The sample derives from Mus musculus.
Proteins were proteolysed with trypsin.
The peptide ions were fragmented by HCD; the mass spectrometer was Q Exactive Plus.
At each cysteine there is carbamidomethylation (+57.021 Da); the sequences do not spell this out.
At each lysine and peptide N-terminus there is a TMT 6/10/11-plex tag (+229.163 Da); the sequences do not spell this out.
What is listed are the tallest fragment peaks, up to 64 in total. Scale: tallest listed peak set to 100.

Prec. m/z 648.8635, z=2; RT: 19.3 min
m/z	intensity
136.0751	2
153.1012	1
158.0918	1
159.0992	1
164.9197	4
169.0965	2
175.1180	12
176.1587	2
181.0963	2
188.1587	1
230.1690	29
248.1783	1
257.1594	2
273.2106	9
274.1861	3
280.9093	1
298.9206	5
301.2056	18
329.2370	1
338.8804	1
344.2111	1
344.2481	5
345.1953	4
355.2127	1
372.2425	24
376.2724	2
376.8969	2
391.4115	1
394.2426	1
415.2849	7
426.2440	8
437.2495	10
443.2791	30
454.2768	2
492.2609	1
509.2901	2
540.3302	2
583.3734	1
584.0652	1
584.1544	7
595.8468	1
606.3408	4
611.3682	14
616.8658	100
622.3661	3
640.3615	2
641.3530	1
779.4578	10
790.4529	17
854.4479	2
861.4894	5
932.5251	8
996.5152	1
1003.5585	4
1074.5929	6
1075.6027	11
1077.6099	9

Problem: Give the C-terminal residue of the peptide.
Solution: Arginine (R)

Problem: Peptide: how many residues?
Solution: 11 residues long.

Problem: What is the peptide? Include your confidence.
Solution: AAAPAPAPM[Oxidation]VR
Estimated confidence: 0.99

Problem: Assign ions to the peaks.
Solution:
y(1)-NH3: 158.0918
y(1): 175.1180
intact tag: 230.1690
y(2)-NH3: 257.1594
a(1): 273.2106
y(2): 274.1861
b(1): 301.2056
a(2): 344.2481
b(2): 372.2425
a(3): 415.2849
b(3): 443.2791
y(4)-CH4SO: 454.2768
b(4): 540.3302
a(5): 583.3734
b(5): 611.3682
prec-CH4SO^2: 616.8658
y(6)-CH4SO: 622.3661
b(7): 779.4578
y(8)-CH4SO: 790.4529
y(8): 854.4479
y(9)-CH4SO: 861.4894
y(10)-CH4SO: 932.5251
y(10): 996.5152

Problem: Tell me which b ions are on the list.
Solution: b1, b2, b3, b4, b5 and b7.

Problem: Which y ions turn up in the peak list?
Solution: y1, y2, y8 and y10.

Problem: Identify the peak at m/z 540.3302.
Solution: The m/z 540.3302 peak is b(4), meaning the first 4 residues (AAAP), charge 1+.